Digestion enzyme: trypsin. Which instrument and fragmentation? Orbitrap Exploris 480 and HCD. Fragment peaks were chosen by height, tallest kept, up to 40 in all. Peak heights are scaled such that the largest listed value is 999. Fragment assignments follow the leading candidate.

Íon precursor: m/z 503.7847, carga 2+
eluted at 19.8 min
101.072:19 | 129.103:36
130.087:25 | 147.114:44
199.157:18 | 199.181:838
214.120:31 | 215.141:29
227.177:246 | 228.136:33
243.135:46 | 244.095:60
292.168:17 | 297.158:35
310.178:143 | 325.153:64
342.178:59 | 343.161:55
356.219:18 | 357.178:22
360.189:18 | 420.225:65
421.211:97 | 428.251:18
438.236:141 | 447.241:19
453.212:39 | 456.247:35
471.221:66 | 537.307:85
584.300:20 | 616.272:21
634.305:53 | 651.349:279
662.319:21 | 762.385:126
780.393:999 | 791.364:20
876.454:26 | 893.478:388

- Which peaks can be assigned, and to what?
  m/z 780.393: y6
m/z 199.181: a2
m/z 893.478: y7
m/z 651.349: y5
m/z 227.177: b2
m/z 310.178: y2
m/z 438.236: y3
m/z 762.385: y6-H2O
m/z 421.211: y3-NH3
m/z 537.307: y4
m/z 471.221: internal ENVQ
m/z 420.225: y3-H2O
m/z 325.153: internal ENV-H2O
m/z 244.095: internal EN
m/z 342.178: internal NVQ
m/z 343.161: internal ENV
m/z 243.135: internal LE
m/z 147.114: y1
m/z 129.103: y1-H2O
m/z 456.247: internal LENV
m/z 228.136: internal VQ
m/z 214.120: internal NV
m/z 215.141: internal LE-CO
m/z 876.454: y7-NH3
m/z 130.087: y1-NH3
m/z 357.178: internal LEN
m/z 101.072: immonium Q
m/z 447.241: y7²⁺
m/z 356.219: b3
m/z 292.168: y2-H2O

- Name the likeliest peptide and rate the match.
  1. LLENVQYK (0.99)

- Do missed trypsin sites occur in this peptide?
  Missed cleavages: none.

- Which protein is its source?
  Alkyl hydroperoxide reductase C (C3Y92_16600, A0A4P6HPY9, Solidesulfovibrio carbinolicus), residues 109 to 116.

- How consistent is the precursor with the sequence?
  Theory gives m/z 503.7820; the error is then +5.3 ppm.

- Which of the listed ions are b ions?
  b2 and b3.